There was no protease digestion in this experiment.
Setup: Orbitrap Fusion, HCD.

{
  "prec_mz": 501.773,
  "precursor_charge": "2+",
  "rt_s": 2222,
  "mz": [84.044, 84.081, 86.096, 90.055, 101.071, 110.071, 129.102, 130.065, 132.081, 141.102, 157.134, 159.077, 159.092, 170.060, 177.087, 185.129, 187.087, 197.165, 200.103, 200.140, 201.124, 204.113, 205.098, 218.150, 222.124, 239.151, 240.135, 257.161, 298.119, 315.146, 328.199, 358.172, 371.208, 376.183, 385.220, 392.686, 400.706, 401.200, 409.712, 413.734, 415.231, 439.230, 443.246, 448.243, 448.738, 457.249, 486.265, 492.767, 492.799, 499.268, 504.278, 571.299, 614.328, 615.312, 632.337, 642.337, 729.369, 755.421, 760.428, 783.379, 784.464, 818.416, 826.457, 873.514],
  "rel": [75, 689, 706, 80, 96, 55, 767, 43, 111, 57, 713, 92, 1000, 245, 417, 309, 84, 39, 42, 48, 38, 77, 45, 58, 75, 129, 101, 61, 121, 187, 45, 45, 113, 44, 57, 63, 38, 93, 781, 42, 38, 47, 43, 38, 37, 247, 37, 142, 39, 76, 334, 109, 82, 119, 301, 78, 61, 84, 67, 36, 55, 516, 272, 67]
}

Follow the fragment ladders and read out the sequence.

Precursor neutral mass is 1001.531 Da (m/z 501.773, charge state 2+).

y ladder as read from the C-terminus, with water plus a proton (19.018) as the base:
y1 90.055: +71.037 = A
y2 177.087: +87.032 = S
y4 376.183: +199.096 = possibly A + Q (order not shown)
y5 504.278: +128.095 = K
y6 632.337: +128.059 = Q
y7 818.416: +186.079 = W
Mass difference, last y ion to MH+: 184.12 = possibly A + L/I (order not shown)

For the b series, read from the N-terminus and start from a proton (1.007):
b2 185.129: +184.122 = possibly A + L/I (order not shown)
b3 371.208: +186.079 = W
b4 499.268: +128.060 = Q
b6 755.421: +256.153 = possibly K + Q (order not shown)
b7 826.457: +71.036 = A
Beyond the last b ion, up to the whole peptide (MH+, less water): 158.07 = possibly A + S, or G + T (order not shown)

Between the cleavages of b 755.421 and y 376.183, by the precursor mass: 128.06 = Q

Combined: {184.122}WQKQASA. These steps give only the mass of each gap.

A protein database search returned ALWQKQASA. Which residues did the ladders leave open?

The gap of 184.122 is AL, calculated 184.121.
Whole peptide: calculated 1001.529 Da, measured 1001.531.

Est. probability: 99%
Explained peaks:
84.044 → Q-NH3 immonium
84.081 → K-NH3 immonium
86.096 → L/I immonium
90.055 → y1+
101.071 → Q immonium
157.134 → a2+
159.077 → y2-H2O+
159.092 → W immonium
177.087 → y2+
185.129 → b2+
200.103 → int QA
257.161 → int QK
315.146 → int WQ
328.199 → int KQA
358.172 → y4-H2O+
371.208 → b3+
376.183 → y4+
385.220 → int QKQ
400.706 → y7-H2O++
401.200 → y7-NH3++
409.712 → y7++
413.734 → b7++
415.231 → int KQAS
448.243 → b8-H2O++
448.738 → b8-NH3++
457.249 → b8++
486.265 → y5-H2O+
492.767 → precursor-H2O++
499.268 → b4+
504.278 → y5+
571.299 → int WQKQ
614.328 → y6-H2O+
615.312 → y6-NH3+
632.337 → y6+
755.421 → b6+
818.416 → y7+
826.457 → b7+